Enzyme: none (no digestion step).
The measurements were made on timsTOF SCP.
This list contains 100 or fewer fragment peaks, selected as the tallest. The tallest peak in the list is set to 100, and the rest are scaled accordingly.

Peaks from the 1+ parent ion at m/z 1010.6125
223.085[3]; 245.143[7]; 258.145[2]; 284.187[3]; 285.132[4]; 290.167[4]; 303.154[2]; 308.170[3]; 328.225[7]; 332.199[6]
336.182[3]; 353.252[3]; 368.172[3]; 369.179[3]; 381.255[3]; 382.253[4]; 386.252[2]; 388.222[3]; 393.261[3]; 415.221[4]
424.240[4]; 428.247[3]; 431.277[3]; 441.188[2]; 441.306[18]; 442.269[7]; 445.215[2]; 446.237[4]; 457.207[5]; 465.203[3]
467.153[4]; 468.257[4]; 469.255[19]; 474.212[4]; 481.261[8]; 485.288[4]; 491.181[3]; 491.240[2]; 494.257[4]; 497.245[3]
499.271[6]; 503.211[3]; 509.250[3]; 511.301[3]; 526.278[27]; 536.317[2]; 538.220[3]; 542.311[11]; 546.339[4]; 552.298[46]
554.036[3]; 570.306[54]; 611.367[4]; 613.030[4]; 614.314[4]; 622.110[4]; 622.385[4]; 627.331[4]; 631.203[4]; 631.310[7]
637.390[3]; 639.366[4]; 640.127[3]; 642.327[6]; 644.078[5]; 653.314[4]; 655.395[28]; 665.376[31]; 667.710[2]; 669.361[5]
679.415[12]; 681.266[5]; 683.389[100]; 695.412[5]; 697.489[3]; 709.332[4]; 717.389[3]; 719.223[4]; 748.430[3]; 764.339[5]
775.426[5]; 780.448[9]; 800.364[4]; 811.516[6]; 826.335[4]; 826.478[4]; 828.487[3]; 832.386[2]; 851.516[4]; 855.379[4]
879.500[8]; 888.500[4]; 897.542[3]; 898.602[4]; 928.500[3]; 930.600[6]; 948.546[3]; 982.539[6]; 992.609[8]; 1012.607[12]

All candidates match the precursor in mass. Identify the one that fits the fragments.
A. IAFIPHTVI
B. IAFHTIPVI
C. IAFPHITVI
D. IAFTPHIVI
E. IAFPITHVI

B, peptide IAFHTIPVI. Compare the matched b and y ions: 6 for A, 11 for B, 6 for C, 6 for D and 6 for E.

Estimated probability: 99%
Fragment matches: int(FH) 285.132 | y3 328.225 | b3 332.199 | y4 441.306 | b4 469.255 | int(FHTI) 499.271 | a5 542.311 | b5-H2O 552.298 | b5 570.306 | a6 655.395 | b6-H2O 665.376 | y6 679.415 | b6 683.389 | b7 780.448 | y7 826.478 | a8 851.516 | b8 879.500 | y8 897.542 | p-H2O 992.609